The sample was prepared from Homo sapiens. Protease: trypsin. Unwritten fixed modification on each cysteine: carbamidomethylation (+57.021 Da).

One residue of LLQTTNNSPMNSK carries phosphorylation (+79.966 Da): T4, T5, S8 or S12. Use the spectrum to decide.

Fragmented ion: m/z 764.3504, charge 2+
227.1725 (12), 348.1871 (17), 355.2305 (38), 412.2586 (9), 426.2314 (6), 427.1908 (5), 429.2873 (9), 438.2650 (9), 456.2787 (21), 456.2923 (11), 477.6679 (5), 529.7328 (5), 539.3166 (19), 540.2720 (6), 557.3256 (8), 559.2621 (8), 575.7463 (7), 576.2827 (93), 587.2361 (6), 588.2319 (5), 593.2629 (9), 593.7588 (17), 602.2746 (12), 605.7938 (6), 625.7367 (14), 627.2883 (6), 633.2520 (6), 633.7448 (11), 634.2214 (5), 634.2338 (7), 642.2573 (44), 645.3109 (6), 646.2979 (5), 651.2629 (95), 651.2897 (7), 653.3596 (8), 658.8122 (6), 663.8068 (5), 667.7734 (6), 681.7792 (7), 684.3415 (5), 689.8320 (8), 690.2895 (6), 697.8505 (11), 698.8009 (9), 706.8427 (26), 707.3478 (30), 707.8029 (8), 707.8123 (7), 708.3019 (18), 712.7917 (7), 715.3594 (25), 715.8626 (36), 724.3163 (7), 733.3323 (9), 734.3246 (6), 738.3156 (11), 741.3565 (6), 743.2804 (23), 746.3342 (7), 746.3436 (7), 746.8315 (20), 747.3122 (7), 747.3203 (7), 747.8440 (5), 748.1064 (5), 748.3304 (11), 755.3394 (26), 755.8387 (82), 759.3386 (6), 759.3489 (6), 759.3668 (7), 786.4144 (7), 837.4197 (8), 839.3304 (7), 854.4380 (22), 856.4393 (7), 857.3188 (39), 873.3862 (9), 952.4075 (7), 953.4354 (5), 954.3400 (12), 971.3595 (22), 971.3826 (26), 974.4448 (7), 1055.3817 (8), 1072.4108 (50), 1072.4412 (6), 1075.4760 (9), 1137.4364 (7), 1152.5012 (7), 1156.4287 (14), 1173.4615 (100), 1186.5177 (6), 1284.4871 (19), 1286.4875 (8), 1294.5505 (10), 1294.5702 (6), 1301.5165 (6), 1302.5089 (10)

The modification is placed on S8, which gives LLQTTNNS(+79.97)PMNSK. Localization to S8 is in line with y6 at 743.2804, y7 at 857.3188 and y8 at 971.3595; localization to T5 is not. ion(s): y6 at 743.2804, y7 at 857.3188 and y9 at 1072.4108 | fits: S8 | does not fit: T4. Putting the modification on S8 matches y3 at 348.1871, y5 at 576.2827 and b11 at 1294.5505; putting it on S12 does not.

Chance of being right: 0.99
Explained peaks: 348.19 [y3], 576.28 [y5], 743.28 [y6], 857.32 [y7], 971.36 [y8], 1072.41 [y9], 1173.46 [y10], 587.24 [y10++], 1301.52 [y11], 651.26 [y11++], 707.80 [y12++], 227.17 [b2], 355.23 [b3], 456.28 [b4], 557.33 [b5], 952.41 [b8], 1294.55 [b11], 559.26 [y5-NH3], 645.31 [y6-H3PO4], 759.35 [y7-H3PO4], 873.39 [y8-H3PO4], 954.34 [y8-NH3], 477.67 [y8-NH3++], 974.44 [y9-H3PO4], 1055.38 [y9-NH3], 1075.48 [y10-H3PO4], 1156.43 [y10-NH3], 1284.49 [y11-NH3], 602.27 [y11-H3PO4++], 642.26 [y11-H2O++], 658.81 [y12-H3PO4++], 698.80 [y12-H2O++], 438.27 [b4-H2O], 539.32 [b5-H2O], 653.36 [b6-H2O], 854.44 [b8-H3PO4], 715.36 [precursor-H3PO4++], 755.34 [precursor-H2O++], 755.84 [precursor-NH3++], 715.86 [precursor-H3PO4++ 13C]